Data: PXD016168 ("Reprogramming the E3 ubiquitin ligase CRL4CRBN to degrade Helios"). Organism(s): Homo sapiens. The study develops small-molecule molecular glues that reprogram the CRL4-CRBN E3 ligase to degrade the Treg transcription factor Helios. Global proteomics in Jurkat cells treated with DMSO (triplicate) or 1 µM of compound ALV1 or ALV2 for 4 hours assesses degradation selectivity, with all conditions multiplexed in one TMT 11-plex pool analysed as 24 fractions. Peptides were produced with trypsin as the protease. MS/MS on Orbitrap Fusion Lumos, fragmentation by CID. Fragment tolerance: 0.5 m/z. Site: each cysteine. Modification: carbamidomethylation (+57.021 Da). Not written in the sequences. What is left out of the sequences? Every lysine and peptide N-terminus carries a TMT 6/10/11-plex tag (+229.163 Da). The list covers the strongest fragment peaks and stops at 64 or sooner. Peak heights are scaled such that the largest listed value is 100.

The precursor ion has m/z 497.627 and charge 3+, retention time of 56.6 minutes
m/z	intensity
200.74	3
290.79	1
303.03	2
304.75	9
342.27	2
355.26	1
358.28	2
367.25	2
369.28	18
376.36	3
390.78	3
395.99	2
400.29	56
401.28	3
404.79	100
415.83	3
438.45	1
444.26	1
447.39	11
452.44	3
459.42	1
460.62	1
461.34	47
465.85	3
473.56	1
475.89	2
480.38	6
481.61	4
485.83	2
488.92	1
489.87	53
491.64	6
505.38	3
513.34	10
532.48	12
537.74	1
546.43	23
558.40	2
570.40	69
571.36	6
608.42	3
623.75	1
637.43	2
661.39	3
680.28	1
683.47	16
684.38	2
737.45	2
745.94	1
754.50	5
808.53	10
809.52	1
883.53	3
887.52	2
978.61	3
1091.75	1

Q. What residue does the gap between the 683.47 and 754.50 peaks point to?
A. Measured gap 71.03 versus residue mass 71.04: a match to alanine (A).

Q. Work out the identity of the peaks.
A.
m/z 400.29: y4
m/z 200.74: y4^2
m/z 513.34: y5
m/z 570.40: y6
m/z 683.47: y7
m/z 754.50: y8
m/z 883.53: y9
m/z 367.25: b1
m/z 480.38: b2
m/z 608.42: b3
m/z 304.75: b3^2
m/z 808.53: b5
m/z 404.79: b5^2
m/z 461.34: b6^2
m/z 978.61: b7
m/z 489.87: b7^2
m/z 546.43: b8^2
m/z 369.28: b4^2 or y8-17^2
m/z 491.64: precursor-18^3
m/z 401.28: y4 13C
m/z 571.36: y6 13C
m/z 684.38: y7 13C
m/z 809.52: b5 13C

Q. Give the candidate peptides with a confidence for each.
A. HLQEALGLPAGR
Estimated confidence: firm

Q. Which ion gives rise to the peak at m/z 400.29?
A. It is y4 at m/z 400.29: the last 4 residues (PAGR), charge 1+.